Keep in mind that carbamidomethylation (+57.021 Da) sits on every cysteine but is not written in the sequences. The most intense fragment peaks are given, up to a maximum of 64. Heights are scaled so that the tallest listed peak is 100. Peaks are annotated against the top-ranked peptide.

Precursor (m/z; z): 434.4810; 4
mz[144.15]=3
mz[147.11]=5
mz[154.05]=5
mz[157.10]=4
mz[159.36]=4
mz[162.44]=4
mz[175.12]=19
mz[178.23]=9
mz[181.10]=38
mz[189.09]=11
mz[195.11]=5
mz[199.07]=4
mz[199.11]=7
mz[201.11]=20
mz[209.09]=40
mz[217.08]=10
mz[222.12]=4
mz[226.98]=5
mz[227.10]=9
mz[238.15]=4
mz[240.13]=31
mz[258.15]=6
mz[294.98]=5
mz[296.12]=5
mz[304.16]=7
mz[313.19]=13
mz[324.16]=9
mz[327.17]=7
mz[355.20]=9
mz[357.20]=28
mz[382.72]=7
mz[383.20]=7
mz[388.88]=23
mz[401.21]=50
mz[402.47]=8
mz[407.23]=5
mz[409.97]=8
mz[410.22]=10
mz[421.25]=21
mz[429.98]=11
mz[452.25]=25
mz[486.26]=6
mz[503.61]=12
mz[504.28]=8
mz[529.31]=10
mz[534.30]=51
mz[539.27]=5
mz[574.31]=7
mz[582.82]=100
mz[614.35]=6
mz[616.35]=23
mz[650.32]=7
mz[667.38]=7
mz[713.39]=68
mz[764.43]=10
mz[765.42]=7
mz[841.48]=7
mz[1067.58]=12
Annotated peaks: 175.12 -> y_1, 304.16 -> y_2, 401.21 -> y_3, 201.11 -> y_3^2+, 529.31 -> y_4, 616.35 -> y_5, 713.39 -> y_6, 357.20 -> y_6^2+, 841.48 -> y_7, 421.25 -> y_7^2+, 1067.58 -> y_9, 534.30 -> y_9^2+, 582.82 -> y_10^2+, 388.88 -> y_10^3+, 503.61 -> y_13^3+, 227.10 -> b_2, 383.20 -> y_3-18, 574.31 -> y_10-17^2+, 209.09 -> b_2-18, 296.12 -> b_3-18, 650.32 -> b_6-18, 199.11 -> a_2, 429.98 -> parent-18^4+, 189.09 -> internal SE-28, 195.11 -> internal PP, 199.07 -> internal SE-18, 217.08 -> internal SE, 240.13 -> internal EK-18, 258.15 -> internal EK, 313.19 -> internal KPS, 324.16 -> internal PPE, 355.20 -> internal EKP, 452.25 -> internal EKPP
Call: EPSEKPPEKPSKPER - very strong, 99%
Chemical formula: C75H123N21O26
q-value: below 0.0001
Protein: Microtubule-associated protein 1A (Map1a, Q9QYR6)
Protein positions: 365-379
Precursor neutral mass: 1733.895 Da

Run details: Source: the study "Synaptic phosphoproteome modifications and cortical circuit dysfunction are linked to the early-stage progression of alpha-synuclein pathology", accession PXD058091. The biological source of the sample is Mus musculus. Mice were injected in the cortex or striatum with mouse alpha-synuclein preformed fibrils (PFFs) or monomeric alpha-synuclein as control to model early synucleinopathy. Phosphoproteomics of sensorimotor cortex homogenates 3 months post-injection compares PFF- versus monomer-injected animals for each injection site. Sample details: strain: C57; material: sensorimotor cortex homogenate; treatment: alpha-synuclein preformed fibrils; time: 3 months post-injection; extract: phosphopeptide enrichment (PolyMAC). enzyme=trypsin. MS2 spectra: HCD, acquired on Orbitrap Fusion Lumos.